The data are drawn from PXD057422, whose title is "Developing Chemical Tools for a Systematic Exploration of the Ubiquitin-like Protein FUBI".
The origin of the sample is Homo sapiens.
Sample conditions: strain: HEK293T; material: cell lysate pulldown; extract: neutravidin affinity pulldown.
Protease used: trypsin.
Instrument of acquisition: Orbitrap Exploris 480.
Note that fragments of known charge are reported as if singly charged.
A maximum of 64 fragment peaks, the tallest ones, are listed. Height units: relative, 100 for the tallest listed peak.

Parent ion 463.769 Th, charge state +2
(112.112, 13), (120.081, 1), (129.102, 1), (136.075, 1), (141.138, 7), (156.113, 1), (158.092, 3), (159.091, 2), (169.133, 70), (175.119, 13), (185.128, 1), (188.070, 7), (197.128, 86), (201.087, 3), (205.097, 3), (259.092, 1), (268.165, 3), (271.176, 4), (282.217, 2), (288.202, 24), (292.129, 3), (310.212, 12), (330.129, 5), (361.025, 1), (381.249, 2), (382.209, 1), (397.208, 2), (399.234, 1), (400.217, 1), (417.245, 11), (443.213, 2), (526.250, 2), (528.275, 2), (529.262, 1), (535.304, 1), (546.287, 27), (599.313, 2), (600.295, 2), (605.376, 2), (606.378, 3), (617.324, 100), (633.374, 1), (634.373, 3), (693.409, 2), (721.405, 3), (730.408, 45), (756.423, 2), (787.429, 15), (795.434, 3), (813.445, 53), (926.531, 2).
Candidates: {"[Delta:H(2)C(2)]-IGLAEEIR": "favoured"}
Observed mass: 925.523 Da
What each peak is:
(112.112, 13) "a1", (120.081, 1) "?", (129.102, 1) "?", (136.075, 1) "?", (141.138, 7) "?", (156.113, 1) "?", (158.092, 3) "y1-NH3", (159.091, 2) "?", (169.133, 70) "a2", (175.119, 13) "y1", (185.128, 1) "int LA", (188.070, 7) "?", (197.128, 86) "b2", (201.087, 3) "int AE", (205.097, 3) "?", (259.092, 1) "int EE", (268.165, 3) "?", (271.176, 4) "y2-NH3", (282.217, 2) "a3", (288.202, 24) "y2", (292.129, 3) "?", (310.212, 12) "b3", (330.129, 5) "int AEE", (361.025, 1) "?", (381.249, 2) "b4", (382.209, 1) "?", (397.208, 2) "?", (399.234, 1) "y3-H2O", (400.217, 1) "y3-NH3", (417.245, 11) "y3", (443.213, 2) "int LAEE", (526.250, 2) "?", (528.275, 2) "y4-H2O", (529.262, 1) "y4-NH3", (535.304, 1) "?", (546.287, 27) "y4", (599.313, 2) "y5-H2O", (600.295, 2) "y5-NH3", (605.376, 2) "?", (606.378, 3) "?", (617.324, 100) "y5", (633.374, 1) "?", (634.373, 3) "?", (693.409, 2) "?", (721.405, 3) "?", (730.408, 45) "y6", (756.423, 2) "?", (787.429, 15) "y7", (795.434, 3) "?", (813.445, 53) "?", (926.531, 2) "precursor".